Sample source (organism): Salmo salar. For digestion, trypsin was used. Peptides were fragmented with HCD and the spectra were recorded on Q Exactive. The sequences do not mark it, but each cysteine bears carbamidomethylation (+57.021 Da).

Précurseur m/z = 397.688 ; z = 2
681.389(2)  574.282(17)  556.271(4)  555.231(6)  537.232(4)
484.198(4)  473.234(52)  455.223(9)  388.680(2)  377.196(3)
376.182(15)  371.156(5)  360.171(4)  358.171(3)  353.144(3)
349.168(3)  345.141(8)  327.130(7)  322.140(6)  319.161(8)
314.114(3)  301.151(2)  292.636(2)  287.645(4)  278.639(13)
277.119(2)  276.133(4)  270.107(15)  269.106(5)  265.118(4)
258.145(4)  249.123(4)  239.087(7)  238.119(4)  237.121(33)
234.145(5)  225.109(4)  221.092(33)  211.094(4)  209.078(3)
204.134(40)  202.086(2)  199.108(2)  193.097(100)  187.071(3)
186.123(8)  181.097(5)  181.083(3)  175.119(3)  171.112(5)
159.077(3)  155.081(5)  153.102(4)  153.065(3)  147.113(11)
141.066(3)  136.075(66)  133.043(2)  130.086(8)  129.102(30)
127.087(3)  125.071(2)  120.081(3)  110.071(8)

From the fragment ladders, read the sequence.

The precursor appears at m/z 397.688 with charge 2+; its neutral mass is 793.361 Da.

y series from the C-terminal end, starting value H2O + H+ (19.018):
y1 147.113: +128.095 = K
y2 204.134: +57.021 = G
y3 319.161: +115.027 = perhaps D
y4 376.182: +57.021 = G
y5 473.234: +97.052 = P
y6 574.282: +101.048 = T
Interval from the last y ion to the full peptide (MH+): 220.09 = possibly G + Y

b series, N-terminal residue first, counted from a proton (1.007):
b2 221.092: +220.085 = possibly G + Y
b3 322.140: +101.048 = T

So far the sequence reads [gap 220.085]TPG[gap 115.027]GK, with masses in place of the unread parts.

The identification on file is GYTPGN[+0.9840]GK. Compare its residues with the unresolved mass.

GY accounts for the 220.085 gap (calc. 220.085).
N[+0.9840] accounts for the 115.027 gap (calc. 115.027).
Total: 793.361 Da calculated, 793.361 Da from the precursor.

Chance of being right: 0.99
Explained peaks:
  127.087 int PG-28
  129.102 y1-18
  130.086 y1-17
  136.075 Y immonium
  147.113 y1
  155.081 int PG
  171.112 int TP-28
  181.097 int TP-18
  186.123 y2-18
  193.097 a2
  199.108 int TP
  204.134 y2
  221.092 b2
  237.121 y5(2+)
  265.118 int YT
  270.107 int PGN[+0.9840]
  278.639 y6-18(2+)
  287.645 y6(2+)
  301.151 y3-18
  319.161 y3
  322.140 b3
  327.130 int PGN[+0.9840]G
  358.171 y4-18
  360.171 y7-18(2+)
  371.156 int TPGN[+0.9840]
  376.182 y4
  388.680 p-18(2+)
  473.234 y5
  556.271 y6-18
  574.282 y6